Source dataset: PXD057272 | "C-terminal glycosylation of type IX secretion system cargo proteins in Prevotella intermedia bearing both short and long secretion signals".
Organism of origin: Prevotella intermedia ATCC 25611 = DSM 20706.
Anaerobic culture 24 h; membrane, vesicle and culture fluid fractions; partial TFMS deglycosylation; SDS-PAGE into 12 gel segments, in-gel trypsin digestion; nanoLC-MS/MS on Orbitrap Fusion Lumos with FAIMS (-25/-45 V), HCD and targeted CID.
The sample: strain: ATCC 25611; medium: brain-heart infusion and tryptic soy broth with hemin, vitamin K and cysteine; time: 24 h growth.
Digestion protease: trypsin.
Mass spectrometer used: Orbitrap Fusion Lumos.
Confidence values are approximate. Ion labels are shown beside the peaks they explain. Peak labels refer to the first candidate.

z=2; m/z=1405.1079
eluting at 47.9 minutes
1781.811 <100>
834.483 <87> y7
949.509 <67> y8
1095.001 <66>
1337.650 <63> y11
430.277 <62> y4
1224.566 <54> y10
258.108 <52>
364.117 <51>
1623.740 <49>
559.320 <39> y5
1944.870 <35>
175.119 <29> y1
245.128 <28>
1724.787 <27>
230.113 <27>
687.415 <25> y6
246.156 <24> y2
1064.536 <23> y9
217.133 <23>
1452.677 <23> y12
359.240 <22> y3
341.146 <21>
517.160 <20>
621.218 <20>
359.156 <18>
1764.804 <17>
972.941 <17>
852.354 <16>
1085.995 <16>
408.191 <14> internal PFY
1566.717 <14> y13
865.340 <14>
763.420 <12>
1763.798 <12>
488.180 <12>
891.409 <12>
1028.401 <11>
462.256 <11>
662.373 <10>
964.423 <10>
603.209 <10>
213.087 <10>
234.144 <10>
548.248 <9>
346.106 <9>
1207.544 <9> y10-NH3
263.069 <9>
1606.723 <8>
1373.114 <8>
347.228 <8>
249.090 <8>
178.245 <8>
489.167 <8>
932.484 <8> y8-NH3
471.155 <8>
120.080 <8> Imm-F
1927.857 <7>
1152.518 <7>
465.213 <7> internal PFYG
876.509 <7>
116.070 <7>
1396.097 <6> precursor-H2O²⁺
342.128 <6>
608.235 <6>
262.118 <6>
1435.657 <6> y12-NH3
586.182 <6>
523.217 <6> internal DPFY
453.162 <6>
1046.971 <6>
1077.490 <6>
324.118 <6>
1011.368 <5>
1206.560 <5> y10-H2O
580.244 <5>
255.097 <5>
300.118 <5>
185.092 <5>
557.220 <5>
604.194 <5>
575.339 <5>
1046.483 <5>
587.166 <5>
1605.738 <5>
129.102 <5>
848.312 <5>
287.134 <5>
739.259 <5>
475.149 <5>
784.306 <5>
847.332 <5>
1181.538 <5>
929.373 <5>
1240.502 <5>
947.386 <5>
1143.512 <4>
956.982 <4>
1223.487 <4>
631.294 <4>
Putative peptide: NETMDPFYGTSNDIC[Carbamidomethyl]DDFKEALAR, probability 0.99
Modifications: carbamidomethylation on C15; Chemical formula: C119H177N31O44S2; Share of listed intensity explained: 37%; Bonds covered: 13 of 23; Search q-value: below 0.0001; Neutral mass: 2808.201 Da